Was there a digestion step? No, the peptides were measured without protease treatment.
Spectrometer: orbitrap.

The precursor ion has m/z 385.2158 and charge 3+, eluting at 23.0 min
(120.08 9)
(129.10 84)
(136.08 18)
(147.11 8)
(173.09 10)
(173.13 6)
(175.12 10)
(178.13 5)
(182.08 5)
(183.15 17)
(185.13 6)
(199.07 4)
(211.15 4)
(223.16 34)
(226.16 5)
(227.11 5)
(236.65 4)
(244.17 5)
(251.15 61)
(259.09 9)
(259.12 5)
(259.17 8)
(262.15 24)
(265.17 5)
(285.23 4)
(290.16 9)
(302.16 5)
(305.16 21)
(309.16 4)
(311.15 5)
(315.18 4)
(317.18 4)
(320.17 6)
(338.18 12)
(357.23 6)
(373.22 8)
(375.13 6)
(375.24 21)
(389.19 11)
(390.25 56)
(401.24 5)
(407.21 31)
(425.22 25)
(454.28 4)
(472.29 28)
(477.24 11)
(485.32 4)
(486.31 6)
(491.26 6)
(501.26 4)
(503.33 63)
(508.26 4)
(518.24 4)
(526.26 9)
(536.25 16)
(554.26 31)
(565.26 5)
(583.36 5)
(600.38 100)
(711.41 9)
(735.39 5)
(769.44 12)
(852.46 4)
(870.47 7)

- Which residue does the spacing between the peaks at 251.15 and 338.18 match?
  The spacing of 87.03 matches serine (S), whose residue mass is 87.03.

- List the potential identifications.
  * HLSSEPLSRK (99%)

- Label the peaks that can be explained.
  147.11 y1, 390.25 y3, 503.33 y4, 600.38 y5, 251.15 b2, 338.18 b3, 425.22 b4, 554.26 b5, 129.10 y1-18, 373.22 y3-17, 485.32 y4-18, 486.31 y4-17, 583.36 y5-17, 711.41 y6-18, 320.17 b3-18, 407.21 b4-18, 536.25 b5-18, 223.16 a2, 526.26 a5, 183.15 internal PL-28, 211.15 internal PL, 357.23 internal LSR, 454.28 internal PLSR

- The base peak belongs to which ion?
  That peak, m/z 600.38, is y5: the last 5 residues (PLSRK), charge 1+.